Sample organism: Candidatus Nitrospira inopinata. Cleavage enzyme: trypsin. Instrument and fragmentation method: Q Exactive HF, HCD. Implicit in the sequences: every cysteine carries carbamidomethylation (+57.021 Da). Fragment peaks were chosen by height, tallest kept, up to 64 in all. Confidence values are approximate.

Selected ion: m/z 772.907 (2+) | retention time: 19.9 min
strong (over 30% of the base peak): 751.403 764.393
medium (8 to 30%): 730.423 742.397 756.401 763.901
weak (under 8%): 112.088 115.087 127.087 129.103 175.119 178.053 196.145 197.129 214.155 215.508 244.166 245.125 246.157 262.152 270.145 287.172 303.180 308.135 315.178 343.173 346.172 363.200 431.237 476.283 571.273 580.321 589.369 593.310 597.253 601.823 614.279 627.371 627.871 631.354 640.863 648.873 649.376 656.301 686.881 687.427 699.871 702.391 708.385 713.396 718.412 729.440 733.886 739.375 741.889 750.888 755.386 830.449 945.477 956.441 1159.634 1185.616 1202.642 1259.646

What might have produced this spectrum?
EGRPSEK(+43.01)EILTSR
Confidence: 90%

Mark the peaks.
- 764.393: prec-NH3++
- 763.901: prec-H2O++
- 343.173: b3
- 175.119: y1
- 708.385: y12++
- 589.369: y5
- 1185.616: y10-NH3
- 699.871: y12-NH3++
- 1202.642: y10
- 956.441: b8
- 656.301: b6
- 346.172: y3-NH3
- 112.088: immonium R-NH3
- 614.279: int. PSEK(+43.01)E
- 476.283: y4
- 363.200: y3
- 245.125: y2-NH3
- 593.310: y10-NH3++
- 262.152: y2
- 315.178: a3
- 601.823: y10++
- 718.412: y6

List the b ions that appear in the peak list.
b3, b6 and b8.

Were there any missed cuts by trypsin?
No site was missed.

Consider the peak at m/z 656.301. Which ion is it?
m/z 656.301 is assigned as b6, that is, the first 6 residues (EGRPSE), charge 1+.